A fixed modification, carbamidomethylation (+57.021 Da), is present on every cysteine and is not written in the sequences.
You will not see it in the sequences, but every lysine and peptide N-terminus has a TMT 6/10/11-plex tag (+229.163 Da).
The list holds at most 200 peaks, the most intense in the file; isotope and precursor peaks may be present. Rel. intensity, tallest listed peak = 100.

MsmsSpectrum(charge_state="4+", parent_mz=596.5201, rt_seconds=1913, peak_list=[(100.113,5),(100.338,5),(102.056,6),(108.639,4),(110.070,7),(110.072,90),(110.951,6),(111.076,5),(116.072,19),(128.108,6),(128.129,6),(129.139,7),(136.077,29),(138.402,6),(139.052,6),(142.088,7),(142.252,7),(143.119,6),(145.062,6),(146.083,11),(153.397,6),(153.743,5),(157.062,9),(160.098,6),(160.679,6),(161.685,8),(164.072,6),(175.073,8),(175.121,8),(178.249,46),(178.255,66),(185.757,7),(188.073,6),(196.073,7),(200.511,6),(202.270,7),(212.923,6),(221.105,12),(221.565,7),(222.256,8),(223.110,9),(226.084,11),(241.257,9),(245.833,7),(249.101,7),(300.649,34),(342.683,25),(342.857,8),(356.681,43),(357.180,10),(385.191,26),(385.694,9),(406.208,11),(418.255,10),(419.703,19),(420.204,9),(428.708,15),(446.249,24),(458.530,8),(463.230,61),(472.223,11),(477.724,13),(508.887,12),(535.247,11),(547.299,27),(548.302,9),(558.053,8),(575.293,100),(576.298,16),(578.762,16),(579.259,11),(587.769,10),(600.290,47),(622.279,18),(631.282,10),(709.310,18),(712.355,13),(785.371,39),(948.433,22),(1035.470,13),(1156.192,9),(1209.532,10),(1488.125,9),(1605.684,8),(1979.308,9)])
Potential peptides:
  SEQ(+0.98)HGSSSGSSSSYGQHGSGSR	confident, 99%
Formula: C90[13C]4H144N31[15N]O41; Mass error: +10.1 ppm; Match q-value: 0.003; Protein match: Hornerin (HRNR, Q86YZ3); Organism: Homo sapiens; Residues the ladder does not order: S1-E2, S8-S10, G15-Q16, S19-S21
Peak assignments: 175.12 y1+, 406.21 y4+, 463.23 y5+, 600.29 y6+, 300.65 y6++, 785.37 y8+, 948.43 y9+, 1035.47 y10+, 1209.53 y12+, 446.25 b2+, 575.29 b3+, 712.36 b4+, 356.68 b4++, 385.19 b5++, 428.71 b6++, 472.22 b7++, 587.77 b10++, 631.28 b11++, 419.70 b6-H2O++, 535.25 b9-H2O++, 578.76 b10-H2O++, 622.28 b11-H2O++, 709.31 b13-H2O++, 418.26 a2+, 547.30 a3+, 145.06 internal GS, 157.06 internal SS-H2O, 175.07 internal SS, 102.06 immonium E, 110.07 immonium H, 136.08 immonium Y, 128.13 reporter ion, 129.14 reporter ion, 111.08 immonium H iso1, 357.18 b4++ iso1, 385.69 b5++ iso1, 420.20 b6-H2O++ iso1, 548.30 a3+ iso1, 576.30 b3+ iso1, 579.26 b10-H2O++ iso1

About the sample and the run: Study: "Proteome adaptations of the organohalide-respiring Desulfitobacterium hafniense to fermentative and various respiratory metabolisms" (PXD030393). The sample was sourced from Desulfitobacterium hafniense DCB-2. Conditions of this sample: strain: DCB-2; material: cells; extract: OFF-Gel peptide fraction; fraction: 07. Proteolytic enzyme: trypsin. Note that the data were acquired on Orbitrap Fusion Lumos with HCD fragmentation.